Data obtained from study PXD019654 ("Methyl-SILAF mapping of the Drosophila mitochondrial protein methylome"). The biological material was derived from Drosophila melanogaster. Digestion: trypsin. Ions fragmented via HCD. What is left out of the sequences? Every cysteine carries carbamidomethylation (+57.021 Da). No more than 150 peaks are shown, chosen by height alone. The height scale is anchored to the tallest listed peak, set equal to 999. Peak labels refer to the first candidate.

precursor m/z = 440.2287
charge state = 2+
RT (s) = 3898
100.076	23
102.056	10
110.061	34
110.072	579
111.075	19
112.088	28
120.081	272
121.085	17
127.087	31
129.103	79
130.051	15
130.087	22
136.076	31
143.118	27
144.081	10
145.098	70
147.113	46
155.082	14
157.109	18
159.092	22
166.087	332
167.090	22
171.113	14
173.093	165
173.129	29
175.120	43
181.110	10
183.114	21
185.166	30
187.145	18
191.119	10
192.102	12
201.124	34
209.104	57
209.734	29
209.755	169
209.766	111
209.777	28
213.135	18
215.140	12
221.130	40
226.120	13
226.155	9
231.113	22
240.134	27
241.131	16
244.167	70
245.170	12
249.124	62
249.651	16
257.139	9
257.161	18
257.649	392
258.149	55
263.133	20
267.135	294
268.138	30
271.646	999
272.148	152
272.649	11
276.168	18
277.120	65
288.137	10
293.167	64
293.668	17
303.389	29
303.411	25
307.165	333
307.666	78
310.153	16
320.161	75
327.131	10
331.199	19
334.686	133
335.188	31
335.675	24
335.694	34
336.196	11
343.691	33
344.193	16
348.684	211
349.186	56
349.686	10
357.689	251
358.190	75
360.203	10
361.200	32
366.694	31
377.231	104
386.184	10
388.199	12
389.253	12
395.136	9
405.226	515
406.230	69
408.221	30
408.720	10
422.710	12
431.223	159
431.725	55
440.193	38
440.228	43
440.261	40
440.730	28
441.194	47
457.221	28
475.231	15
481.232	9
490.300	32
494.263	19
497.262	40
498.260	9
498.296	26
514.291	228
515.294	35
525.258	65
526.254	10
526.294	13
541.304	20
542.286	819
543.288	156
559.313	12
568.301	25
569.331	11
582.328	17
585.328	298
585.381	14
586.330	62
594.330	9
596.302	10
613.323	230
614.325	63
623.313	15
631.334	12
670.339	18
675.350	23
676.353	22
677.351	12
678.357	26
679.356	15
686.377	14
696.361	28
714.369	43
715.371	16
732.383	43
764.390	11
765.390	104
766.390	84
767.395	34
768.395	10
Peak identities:
166.087  y1 +F
267.135  y2 +T
475.231  y4 +HA
405.226  b3 +RTF
542.286  b4 +H
271.646  b4(2+)
613.323  b5 +A
307.165  b5(2+)
714.369  b6 +T
357.689  b6(2+)
249.124  y2-H2O
320.161  y3-H2O
457.221  y4-H2O
241.131  b2-NH3
388.199  b3-NH3
525.258  b4-NH3
263.133  b4-NH3(2+)
596.302  b5-NH3
696.361  b6-H2O
348.684  b6-H2O(2+)
377.231  a3
514.291  a4
585.328  a5
686.377  a6
431.223  precursor-H2O(2+)
440.228  precursor(2+)
145.098  internal AT-CO
155.082  internal AT-H2O
173.093  internal AT
181.110  internal HA-CO
209.104  internal HA
310.153  internal HAT
386.184  internal TFH
110.072  immonium H
112.088  immonium R-NH3
120.081  immonium F
111.075  immonium H iso1
121.085  immonium F iso1
167.090  y1 iso1
268.138  y2 iso1
272.148  b4(2+) iso1
272.649  b4(2+) iso2
307.666  b5(2+) iso1
349.186  b6-H2O(2+) iso1
349.686  b6-H2O(2+) iso2
358.190  b6(2+) iso1
406.230  b3 iso1
431.725  precursor-H2O(2+) iso1
440.730  precursor(2+) iso1
515.294  a4 iso1
543.288  b4 iso1
586.330  a5 iso1
614.325  b5 iso1
715.371  b6 iso1
Hits:
1. RTFHATF (more likely than not, 75%)
2. anything else (less likely, 25%)